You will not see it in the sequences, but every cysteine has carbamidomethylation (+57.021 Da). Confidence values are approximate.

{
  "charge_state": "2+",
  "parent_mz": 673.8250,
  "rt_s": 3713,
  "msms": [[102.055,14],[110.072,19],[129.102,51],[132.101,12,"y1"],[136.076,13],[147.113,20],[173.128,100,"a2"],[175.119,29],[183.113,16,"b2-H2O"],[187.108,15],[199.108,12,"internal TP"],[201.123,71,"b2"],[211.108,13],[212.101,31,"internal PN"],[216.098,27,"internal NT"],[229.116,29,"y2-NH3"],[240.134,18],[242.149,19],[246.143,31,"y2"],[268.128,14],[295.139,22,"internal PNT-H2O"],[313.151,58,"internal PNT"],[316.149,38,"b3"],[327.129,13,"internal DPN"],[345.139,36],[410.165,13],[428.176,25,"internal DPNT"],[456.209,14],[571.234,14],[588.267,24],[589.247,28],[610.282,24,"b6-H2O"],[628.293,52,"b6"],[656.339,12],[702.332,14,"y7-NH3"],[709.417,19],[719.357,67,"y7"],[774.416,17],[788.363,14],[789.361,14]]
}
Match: TVDPNTPTSSTNL
Chance of being right: 0.90
Close rivals: n/a
Modified residues: none
Chemical formula: C55H91N15O24
Precursor mass error: -0.5 ppm
Explained intensity: 60%
Cleavages seen: 5 of 12
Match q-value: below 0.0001
Protein match: Palmitoyl thioesterase CPT1C (Cpt1c, Q8BGD5)
Protein's organism: Mus musculus
Neutral mass: 1345.635 Da

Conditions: Sample: Mus musculus. Sample conditions: genotype: wild type; material: forebrain; extract: integral membrane fraction (carbonate-extracted); time: adult. Digestion: trypsin.